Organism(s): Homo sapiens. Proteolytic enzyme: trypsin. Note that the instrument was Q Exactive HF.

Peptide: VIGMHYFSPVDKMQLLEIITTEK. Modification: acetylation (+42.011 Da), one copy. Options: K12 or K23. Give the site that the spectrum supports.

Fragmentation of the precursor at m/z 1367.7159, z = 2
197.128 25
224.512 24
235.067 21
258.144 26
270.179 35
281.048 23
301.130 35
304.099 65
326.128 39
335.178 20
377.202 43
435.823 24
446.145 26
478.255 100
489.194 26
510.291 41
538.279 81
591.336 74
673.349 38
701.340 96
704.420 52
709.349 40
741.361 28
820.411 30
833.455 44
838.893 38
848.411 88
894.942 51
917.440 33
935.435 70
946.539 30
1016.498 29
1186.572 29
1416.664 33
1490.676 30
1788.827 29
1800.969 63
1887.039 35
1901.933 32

The residue carrying it is K12: VIGMHYFSPVDK(+42.01)MQLLEIITTEK. Agreement with y4 at 478.255, y5 at 591.336 and y6 at 704.420 is found for K12 but not for K23.

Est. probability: 0.99
Matched peaks:
197.128: int. PV
258.144: y2-H2O
270.179: b3
301.130: int. HY
326.128: int. GMH
377.202: y3
478.255: y4
538.279: b5
591.336: y5
673.349: a6
701.340: b6
704.420: y6
741.361: int. PVDK(+42.01)MQ
820.411: a7
833.455: y7
848.411: b7
894.942: b15++
917.440: b8-H2O
935.435: b8
946.539: y8
1887.039: y16
1901.933: b16